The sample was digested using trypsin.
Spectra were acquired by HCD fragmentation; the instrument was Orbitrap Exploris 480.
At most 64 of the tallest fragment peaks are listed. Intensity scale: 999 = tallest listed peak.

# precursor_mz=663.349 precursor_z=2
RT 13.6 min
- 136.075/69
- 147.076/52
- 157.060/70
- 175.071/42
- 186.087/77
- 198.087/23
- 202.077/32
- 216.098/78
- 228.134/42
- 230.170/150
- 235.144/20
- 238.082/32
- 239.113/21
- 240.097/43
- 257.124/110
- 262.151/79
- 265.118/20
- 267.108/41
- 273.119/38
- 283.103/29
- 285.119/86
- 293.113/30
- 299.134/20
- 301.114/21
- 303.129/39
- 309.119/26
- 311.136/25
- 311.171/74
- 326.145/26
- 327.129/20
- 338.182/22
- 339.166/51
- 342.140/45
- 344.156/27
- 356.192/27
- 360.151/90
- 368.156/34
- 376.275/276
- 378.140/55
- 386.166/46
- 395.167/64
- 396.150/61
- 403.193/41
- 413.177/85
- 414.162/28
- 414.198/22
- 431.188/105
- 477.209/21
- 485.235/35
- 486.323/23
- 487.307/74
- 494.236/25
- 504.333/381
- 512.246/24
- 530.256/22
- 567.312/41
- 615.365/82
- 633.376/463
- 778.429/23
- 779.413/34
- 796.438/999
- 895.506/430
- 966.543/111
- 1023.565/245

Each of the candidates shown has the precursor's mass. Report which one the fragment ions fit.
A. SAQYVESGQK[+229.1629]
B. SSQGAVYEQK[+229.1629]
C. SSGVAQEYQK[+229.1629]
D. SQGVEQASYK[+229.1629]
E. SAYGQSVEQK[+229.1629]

B, namely SSQGAVYEQK[+229.1629].

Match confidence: secure
Ions assigned:
136.075: Imm-Y
147.076: a2
157.060: b2-H2O
175.071: b2
186.087: internal-QG
198.087: internal-SQ-H2O
216.098: internal-SQ
228.134: internal-GAV
230.170: intact tag
257.124: internal-QGA
265.118: internal-YE-CO
273.119: internal-SQG
285.119: b3-H2O
293.113: internal-YE
303.129: b3
342.140: b4-H2O
344.156: internal-SQGA
356.192: internal-QGAV
360.151: b4
376.275: y1
403.193: a5
413.177: b5-H2O
414.162: b5-NH3
431.188: b5
486.323: y2-H2O
487.307: y2-NH3
504.333: y2
512.246: b6-H2O
530.256: b6
567.312: y8-H2O^2
615.365: y3-H2O
633.376: y3
778.429: y4-H2O
779.413: y4-NH3
796.438: y4
895.506: y5
966.543: y6
1023.565: y7